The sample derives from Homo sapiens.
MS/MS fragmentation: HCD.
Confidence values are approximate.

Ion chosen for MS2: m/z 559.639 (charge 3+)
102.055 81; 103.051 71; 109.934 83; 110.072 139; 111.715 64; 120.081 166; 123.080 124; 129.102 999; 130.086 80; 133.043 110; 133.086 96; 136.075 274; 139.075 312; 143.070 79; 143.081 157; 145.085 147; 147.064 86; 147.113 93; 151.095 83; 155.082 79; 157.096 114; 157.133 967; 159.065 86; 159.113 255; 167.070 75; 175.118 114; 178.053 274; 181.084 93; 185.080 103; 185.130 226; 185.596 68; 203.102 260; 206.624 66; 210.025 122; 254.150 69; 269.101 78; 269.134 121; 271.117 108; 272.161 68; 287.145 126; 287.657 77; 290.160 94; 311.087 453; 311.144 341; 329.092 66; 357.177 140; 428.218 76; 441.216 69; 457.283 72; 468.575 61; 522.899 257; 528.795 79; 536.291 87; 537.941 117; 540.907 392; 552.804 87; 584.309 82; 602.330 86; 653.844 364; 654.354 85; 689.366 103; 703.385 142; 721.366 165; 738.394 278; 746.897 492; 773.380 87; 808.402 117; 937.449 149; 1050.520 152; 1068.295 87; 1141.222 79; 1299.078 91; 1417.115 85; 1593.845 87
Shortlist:
1. ALSVKQLESHRAPGPS: very high, 99%
PTMs: none
Elemental formula: C72H121N23O23
Monoisotopic mass: 1675.9006 Da
Explained intensity: 33%
Bond coverage: 11 of 15
Protein match: A-kinase anchor protein 4 (AKAP4, Q5JQC9)
Residues: 595-610
Organism: Homo sapiens
Fragment ions: {"203.102": "y2", "357.177": "y4", "428.218": "y5", "584.309": "y6", "721.366": "y7", "808.402": "y8", "937.449": "y9", "1050.520": "y10", "653.844": "y12^2", "703.385": "y13^2", "746.897": "y14^2", "185.130": "b2", "272.161": "b3", "738.394": "y14-17^2", "254.150": "b3-18", "157.133": "a2", "102.055": "E immonium", "110.072": "H immonium"}